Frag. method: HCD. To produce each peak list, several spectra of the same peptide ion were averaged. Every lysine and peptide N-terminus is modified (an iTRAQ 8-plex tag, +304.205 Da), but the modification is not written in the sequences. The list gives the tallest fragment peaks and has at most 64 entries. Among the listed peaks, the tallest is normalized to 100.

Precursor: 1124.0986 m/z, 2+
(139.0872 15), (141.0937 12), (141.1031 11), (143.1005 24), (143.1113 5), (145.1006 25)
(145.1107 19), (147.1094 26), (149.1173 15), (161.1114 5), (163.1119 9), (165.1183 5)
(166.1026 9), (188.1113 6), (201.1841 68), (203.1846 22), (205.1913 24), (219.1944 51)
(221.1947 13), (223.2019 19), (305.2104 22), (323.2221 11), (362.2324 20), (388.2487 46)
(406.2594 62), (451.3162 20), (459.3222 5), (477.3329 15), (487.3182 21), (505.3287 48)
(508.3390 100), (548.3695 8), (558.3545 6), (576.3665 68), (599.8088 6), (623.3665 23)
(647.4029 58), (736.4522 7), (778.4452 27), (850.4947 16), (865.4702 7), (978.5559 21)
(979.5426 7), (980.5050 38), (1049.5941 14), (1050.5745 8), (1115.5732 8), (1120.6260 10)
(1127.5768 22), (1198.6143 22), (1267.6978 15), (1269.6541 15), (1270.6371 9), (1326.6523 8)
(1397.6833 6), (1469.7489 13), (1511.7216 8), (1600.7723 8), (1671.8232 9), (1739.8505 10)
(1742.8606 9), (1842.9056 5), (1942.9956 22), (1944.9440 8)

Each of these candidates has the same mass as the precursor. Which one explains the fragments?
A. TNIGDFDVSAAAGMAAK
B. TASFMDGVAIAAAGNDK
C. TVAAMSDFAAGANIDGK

Answer: C
Number of matched b and y ions: 2 for A, 2 for B and 27 for C.

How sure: very strong
Annotation: 305.2104 -> cleaved tag | 406.2594 -> b1 | 451.3162 -> y1 | 477.3329 -> a2 | 487.3182 -> b2-H2O | 505.3287 -> b2 | 508.3390 -> y2 | 548.3695 -> a3 | 558.3545 -> b3-H2O | 576.3665 -> b3 | 623.3665 -> y3 | 647.4029 -> b4 | 736.4522 -> y4 | 778.4452 -> b5 | 850.4947 -> y5 | 865.4702 -> b6 | 978.5559 -> y7 | 979.5426 -> y7 13C | 980.5050 -> b7 | 1049.5941 -> y8 | 1115.5732 -> precursor-NH3++ | 1120.6260 -> y9 | 1127.5768 -> b8 | 1198.6143 -> b9 | 1267.6978 -> y10 | 1269.6541 -> b10 | 1270.6371 -> b10 13C | 1326.6523 -> b11 | 1397.6833 -> b12 | 1469.7489 -> y12 | 1511.7216 -> b13 | 1600.7723 -> y13 | 1671.8232 -> y14 | 1739.8505 -> b15 | 1742.8606 -> y15